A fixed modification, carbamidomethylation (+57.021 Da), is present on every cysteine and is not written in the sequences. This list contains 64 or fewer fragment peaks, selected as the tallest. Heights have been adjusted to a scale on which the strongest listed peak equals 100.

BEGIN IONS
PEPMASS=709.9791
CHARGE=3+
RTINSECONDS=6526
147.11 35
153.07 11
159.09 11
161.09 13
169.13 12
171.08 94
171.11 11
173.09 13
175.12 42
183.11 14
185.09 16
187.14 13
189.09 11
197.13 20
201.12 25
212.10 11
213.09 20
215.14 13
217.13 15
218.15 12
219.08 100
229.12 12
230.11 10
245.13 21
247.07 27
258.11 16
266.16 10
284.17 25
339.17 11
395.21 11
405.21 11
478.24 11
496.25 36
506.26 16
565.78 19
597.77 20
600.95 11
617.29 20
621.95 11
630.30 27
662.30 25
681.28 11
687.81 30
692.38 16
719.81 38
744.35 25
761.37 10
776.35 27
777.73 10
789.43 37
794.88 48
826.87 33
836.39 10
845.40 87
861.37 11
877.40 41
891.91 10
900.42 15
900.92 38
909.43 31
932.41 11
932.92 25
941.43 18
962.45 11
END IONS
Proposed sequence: DMQTTIDELREDM[Oxidation]ETER [confident]
Chemical formula: C83H138N24O37S2; Monoisotopic mass: 2126.9096 Da; Error: +2.7 ppm; Explained intensity: 48%; Source protein: Myosin-11 (nmy-1, Q20641); Protein positions: 1114-1130; Protein's organism: Caenorhabditis elegans; Residues whose order the peaks leave open: D1-M2, L9-D12, M13-E14, T15-E16
Interpreted peaks:
175.12,y1
219.08,a2
247.07,b2
405.21,y3
565.78,y9-CH4SO++
597.77,y9++
630.30,y10-CH4SO++
662.30,y10++
681.28,y5
687.81,y11-CH4SO++
719.81,y11++
744.35,y12-CH4SO++
776.35,y12++
794.88,y13-CH4SO++
826.87,y13++
845.40,y14-CH4SO++
877.40,y14++
909.43,y15-CH4SO++
932.41,y15-H2O++
932.92,y15-NH3++
941.43,y15++

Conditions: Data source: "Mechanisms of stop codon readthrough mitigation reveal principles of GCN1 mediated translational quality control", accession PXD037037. Species listed for the study: Caenorhabditis elegans and Homo sapiens. The sample was digested using trypsin. Instrument used: Q Exactive HF. Fragmentation used: HCD.